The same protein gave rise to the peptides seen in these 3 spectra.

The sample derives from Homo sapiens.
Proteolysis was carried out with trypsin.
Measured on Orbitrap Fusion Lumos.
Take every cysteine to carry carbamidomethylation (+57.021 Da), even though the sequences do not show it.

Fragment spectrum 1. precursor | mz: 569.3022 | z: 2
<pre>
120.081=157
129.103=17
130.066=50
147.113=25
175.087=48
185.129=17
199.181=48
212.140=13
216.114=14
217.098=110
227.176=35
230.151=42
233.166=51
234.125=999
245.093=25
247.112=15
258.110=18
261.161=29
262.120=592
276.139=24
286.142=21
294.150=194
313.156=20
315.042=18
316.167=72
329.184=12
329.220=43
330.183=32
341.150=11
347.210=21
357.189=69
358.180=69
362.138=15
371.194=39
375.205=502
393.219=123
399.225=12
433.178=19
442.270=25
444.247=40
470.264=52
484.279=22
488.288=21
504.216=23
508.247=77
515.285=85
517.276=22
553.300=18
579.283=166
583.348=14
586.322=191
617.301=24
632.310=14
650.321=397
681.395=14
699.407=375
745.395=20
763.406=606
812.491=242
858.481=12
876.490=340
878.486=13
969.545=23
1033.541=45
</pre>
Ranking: {"NFILAADVM[Oxidation]K": 0.99}
Fragment matches: 234.125: a2; 763.406: y7; 262.120: b2; 375.205: b3; 650.321: y6; 699.407: y7-CH4SO; 876.490: y8; 812.491: y8-CH4SO; 294.150: y2; 586.322: y6-CH4SO; 579.283: y5; 120.081: imm(F); 393.219: y3; 515.285: y5-CH4SO; 508.247: y4; 358.180: b3-NH3; 233.166: FI-CO internal; 199.181: IL-CO internal; 329.220: y3-CH4SO; 230.151: y2-CH4SO; 444.247: y4-CH4SO; 371.194: LAAD internal; 227.176: IL internal; 261.161: FI internal; 245.093: b2-NH3; 147.113: y1; 276.139: y2-H2O; 488.288: b4; 286.142: ADV internal; 347.210: a3; 745.395: b7; 433.178: ADVM[Oxidation] internal; 258.110: AAD internal; 129.103: y1-H2O; 185.129: LA internal; 247.112: VM[Oxidation] internal; 362.138: DVM[Oxidation] internal; 632.310: y6-H2O; 858.481: y8-H2O

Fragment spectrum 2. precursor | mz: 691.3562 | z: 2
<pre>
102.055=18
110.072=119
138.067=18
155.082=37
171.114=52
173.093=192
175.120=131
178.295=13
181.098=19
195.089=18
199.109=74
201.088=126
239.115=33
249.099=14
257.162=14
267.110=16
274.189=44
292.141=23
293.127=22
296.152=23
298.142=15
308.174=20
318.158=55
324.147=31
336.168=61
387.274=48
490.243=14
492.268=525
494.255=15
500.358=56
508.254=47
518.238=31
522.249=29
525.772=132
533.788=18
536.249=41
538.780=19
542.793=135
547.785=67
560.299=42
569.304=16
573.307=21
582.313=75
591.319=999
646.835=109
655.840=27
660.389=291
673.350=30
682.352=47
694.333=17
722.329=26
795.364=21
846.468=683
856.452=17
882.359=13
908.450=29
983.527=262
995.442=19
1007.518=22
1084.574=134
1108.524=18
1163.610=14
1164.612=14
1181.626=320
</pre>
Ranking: {"AEPTHWCLLVR": 0.99}
Fragment matches: 591.319: y9^2+; 846.468: y6; 492.268: y7^2+; 1181.626: y9; 660.389: y5; 983.527: y7; 173.093: a2; 542.793: y8^2+; 1084.574: y8; 175.120: y1; 201.088: b2; 110.072: imm(H); 646.835: y10-H2O^2+; 582.313: y9-H2O^2+; 199.109: PT internal; 336.168: PTH internal; 500.358: y4; 318.158: PTH-H2O internal; 171.114: PT-CO internal; 387.274: y3; 682.352: prec-H2O^2+; 508.254: a5; 274.189: y2; 536.249: b5; 239.115: TH internal; 324.147: HW internal; 518.238: b5-H2O; 522.249: PTHW internal; 655.840: y10^2+; 722.329: b6; 296.152: HW-CO internal; 795.364: PTHWCL internal; 995.442: b8; 181.098: PT-H2O internal; 1108.524: b9; 102.055: imm(E); 533.788: y8-H2O^2+; 694.333: a6; 298.142: b3; 1164.612: y9-NH3; 1163.610: y9-H2O; 257.162: y2-NH3; 882.359: b7

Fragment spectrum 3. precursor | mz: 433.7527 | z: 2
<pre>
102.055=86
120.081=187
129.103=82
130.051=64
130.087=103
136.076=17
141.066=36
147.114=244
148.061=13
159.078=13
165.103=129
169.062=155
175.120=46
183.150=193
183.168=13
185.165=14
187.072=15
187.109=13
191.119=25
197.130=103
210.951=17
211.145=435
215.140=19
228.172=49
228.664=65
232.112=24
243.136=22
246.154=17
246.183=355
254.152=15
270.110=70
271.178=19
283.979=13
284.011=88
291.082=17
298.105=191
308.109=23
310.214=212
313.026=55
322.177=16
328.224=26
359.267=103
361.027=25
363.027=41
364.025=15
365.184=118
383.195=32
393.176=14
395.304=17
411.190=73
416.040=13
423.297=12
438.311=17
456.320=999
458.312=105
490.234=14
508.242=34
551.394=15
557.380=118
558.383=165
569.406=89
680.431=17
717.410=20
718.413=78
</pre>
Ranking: {"[Gln->pyro-Glu]-QGELPLVK": 0.99}
Fragment matches: 456.320: y4; 211.145: LP internal; 246.183: y2; 147.114: y1; 310.214: PLV internal; 183.150: LP-CO internal; 298.105: b3; 169.062: b2; 359.267: y3; 130.087: y1-NH3; 569.406: y5; 102.055: imm(E); 129.103: y1-H2O; 411.190: b4; 270.110: a3; 228.664: y4^2+; 228.172: y2-H2O; 141.066: a2; 508.242: b5; 383.195: a4; 243.136: EL internal; 215.140: EL-CO internal; 438.311: y4-H2O; 187.072: GE internal; 490.234: b5-H2O; 393.176: b4-H2O; 159.078: GE-CO internal; 423.297: LPLV internal

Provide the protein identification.
Cleavage and polyadenylation specificity factor subunit 1 (CPSF1, Q10570).

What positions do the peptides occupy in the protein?
AEPTHWCLLVR (779-789), QGELPLVK (840-847), NFILAADVMK (1220-1229).

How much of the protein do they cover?
2% of the protein: 29 of 1443 residues.